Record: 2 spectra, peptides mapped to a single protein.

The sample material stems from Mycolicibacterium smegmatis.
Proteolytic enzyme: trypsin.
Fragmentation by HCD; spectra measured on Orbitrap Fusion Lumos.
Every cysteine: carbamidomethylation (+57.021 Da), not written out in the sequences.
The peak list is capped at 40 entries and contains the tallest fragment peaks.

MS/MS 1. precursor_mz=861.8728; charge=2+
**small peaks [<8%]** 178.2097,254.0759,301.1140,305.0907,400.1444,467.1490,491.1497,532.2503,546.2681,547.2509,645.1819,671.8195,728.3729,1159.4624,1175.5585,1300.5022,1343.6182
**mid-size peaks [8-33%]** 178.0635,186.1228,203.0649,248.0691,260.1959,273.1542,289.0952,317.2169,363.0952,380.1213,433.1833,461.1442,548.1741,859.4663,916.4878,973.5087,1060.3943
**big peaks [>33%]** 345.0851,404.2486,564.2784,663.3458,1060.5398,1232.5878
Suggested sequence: DSCQGDSGGPVVCSGKL - very high
Identified fragments:
186.12	int GK
203.06	b2
248.07	int SC
260.20	y2
273.15	int SGK
289.10	int CQ
301.11	int QGD
305.09	int CSG
317.22	y3
345.09	b3-18
363.10	b3
404.25	y4
433.18	int CSGK
461.14	int CQGD
491.15	b4
546.27	y5-18
547.25	y5-17
548.17	b5
564.28	y5
663.35	y6
671.82	y14-18^2+
859.47	y8
916.49	y9
973.51	y10
1060.39	b11
1060.54	y11
1159.46	b12
1175.56	y12
1232.59	y13
1343.62	y14-17

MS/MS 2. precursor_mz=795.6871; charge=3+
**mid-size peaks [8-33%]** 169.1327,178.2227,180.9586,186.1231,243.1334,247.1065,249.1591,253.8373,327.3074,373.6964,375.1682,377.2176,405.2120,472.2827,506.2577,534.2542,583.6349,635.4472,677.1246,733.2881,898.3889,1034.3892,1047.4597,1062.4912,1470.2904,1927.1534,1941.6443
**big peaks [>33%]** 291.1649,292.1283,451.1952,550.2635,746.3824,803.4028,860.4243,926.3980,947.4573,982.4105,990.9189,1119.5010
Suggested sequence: AGYLEGGKDSCQGDSGGPVVCSGK - very high
Identified fragments:
186.12	y2-18
243.13	int LE
291.16	y3
292.13	b3
373.70	y7^2+
377.22	a4
405.21	b4
451.20	y4
506.26	a5
534.25	b5
550.26	y5
746.38	y7
803.40	y8
860.42	y9
926.40	y19^2+
947.46	y10
982.41	y20-17^2+
990.92	y20^2+
1047.46	y21^2+
1062.49	y11
1119.50	y12

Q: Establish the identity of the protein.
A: Serine protease 1 (PRSS1, P00760, Bos taurus).

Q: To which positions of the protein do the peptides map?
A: AGYLEGGKDSCQGDSGGPVVCSGK (186-209), DSCQGDSGGPVVCSGKL (194-210).

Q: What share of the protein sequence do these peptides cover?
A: They cover 25 of 246 residues (10%).